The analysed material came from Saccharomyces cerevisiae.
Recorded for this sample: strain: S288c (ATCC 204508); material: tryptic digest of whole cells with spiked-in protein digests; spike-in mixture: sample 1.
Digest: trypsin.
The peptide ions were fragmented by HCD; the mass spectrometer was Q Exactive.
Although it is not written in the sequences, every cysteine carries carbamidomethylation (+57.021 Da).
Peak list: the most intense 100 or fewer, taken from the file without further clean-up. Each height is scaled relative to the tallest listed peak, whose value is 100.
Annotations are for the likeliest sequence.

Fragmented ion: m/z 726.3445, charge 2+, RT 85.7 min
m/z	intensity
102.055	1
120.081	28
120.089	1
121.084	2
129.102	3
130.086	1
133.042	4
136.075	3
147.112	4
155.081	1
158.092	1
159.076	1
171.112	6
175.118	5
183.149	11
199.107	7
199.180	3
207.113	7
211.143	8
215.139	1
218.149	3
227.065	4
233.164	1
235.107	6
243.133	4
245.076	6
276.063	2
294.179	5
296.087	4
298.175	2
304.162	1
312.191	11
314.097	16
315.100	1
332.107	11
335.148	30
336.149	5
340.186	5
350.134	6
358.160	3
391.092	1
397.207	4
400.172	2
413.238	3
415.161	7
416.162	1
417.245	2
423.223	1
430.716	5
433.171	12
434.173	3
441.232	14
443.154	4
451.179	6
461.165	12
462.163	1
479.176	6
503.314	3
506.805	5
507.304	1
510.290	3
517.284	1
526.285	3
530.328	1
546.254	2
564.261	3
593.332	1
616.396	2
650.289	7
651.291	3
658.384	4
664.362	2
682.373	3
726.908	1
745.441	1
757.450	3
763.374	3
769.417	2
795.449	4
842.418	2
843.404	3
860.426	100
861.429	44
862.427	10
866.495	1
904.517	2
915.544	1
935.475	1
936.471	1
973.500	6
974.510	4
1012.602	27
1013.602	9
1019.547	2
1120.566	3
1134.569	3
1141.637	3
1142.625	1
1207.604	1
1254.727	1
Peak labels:
y1 +R 175.118
y2 +C 335.148
y5 +SLD 650.289
y6 +L 763.374
y7 +P 860.426
y7++ 430.716
y8 +I 973.500
y9 +F 1120.566
y10 +S 1207.604
b2 +ED 245.076
b3 +S 332.107
b4 +F 479.176
y1-NH3 158.092
y7-H2O 842.418
y7-NH3 843.404
b2-H2O 227.065
b3-H2O 314.097
b4-H2O 461.165
a1 102.055
a4 451.179
internal IP-CO 183.149
internal SF-CO 207.113
internal IP 211.143
internal SF 235.107
internal DC 276.063
internal PLS 298.175
internal DSF 350.134
internal PLSLD 526.285
Imm-F 120.081
Imm-C(cam) 133.042
Imm-F isotope 121.084
b3-H2O isotope 315.100
y2 isotope 336.149
y5 isotope 651.291
y7 isotope 861.429
y7 2nd isotope 862.427
y8 isotope 974.510
Hits:
1. EDSFIPLSLDCR: confident
PTMs: only the fixed ones; Calculated monoisotopic mass: 1450.6762 Da; Mass error: -1.2 ppm; Matched intensity: 63%; Backbone bonds with an ion: 8 of 11; Stretches of unproven order: E1-D2, S8-D10